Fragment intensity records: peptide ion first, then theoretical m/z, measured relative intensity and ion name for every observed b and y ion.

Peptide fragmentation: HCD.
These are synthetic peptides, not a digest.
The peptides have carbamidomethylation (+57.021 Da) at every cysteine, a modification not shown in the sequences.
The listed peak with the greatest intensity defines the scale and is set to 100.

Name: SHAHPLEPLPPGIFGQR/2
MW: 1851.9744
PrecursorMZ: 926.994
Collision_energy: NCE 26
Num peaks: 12
225.098 5 b2
296.135 22 b3
433.194 100 b4
643.331 6 b6
710.901 5 y13^2+
772.374 52 b7
779.430 27 y14^2+
814.949 26 y15^2+
871.478 30 y8
982.510 19 b9
1081.615 60 y10
1420.795 70 y13

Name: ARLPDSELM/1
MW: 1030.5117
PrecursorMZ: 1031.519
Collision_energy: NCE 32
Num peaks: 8
228.146 20 b2
341.230 15 b3
553.309 100 b5
640.341 4 b6
691.297 26 y6
769.384 33 b7
804.381 11 y7
882.468 15 b8

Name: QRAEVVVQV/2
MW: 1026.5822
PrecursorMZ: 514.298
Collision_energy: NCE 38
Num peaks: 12
118.086 26 y1
243.127 1 b4^2+
246.145 7 y2
285.167 5 b2
292.661 2 b5^2+
342.195 1 b6^2+
345.213 1 y3
485.247 31 b4
584.315 76 b5
683.383 100 b6
782.452 28 b7
910.510 3 b8

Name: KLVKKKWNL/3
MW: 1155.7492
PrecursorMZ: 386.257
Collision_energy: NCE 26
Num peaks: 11
132.102 62 y1
408.758 14 y6^2+
456.313 11 b7^2+
458.292 39 y7^2+
469.350 10 b4
513.335 32 b8^2+
514.834 100 y8^2+
560.319 11 y4
597.445 9 b5
688.414 13 y5
816.509 15 y6

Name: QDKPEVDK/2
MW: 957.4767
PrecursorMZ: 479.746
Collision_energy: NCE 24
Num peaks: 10
147.113 79 y1
244.093 24 b2
262.140 51 y2
358.203 26 y6^2+
361.208 31 y3
415.716 20 y7^2+
587.304 100 y5
715.398 62 y6
812.378 30 b7
830.425 25 y7

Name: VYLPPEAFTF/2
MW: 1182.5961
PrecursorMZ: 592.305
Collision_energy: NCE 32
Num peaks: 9
166.086 94 y1
263.139 100 b2
267.134 72 y2
376.223 8 b3
473.276 7 b4
711.335 15 y6
770.408 36 b7
808.388 86 y7
917.477 17 b8

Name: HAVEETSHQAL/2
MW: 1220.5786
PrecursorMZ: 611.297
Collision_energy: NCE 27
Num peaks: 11
209.103 49 b2
308.172 9 b3
446.201 17 b8^2+
510.231 100 b9^2+
545.749 80 b10^2+
555.289 6 y5
566.257 7 b5
891.396 15 b8
914.421 13 y8
1013.490 30 y9
1084.527 12 y10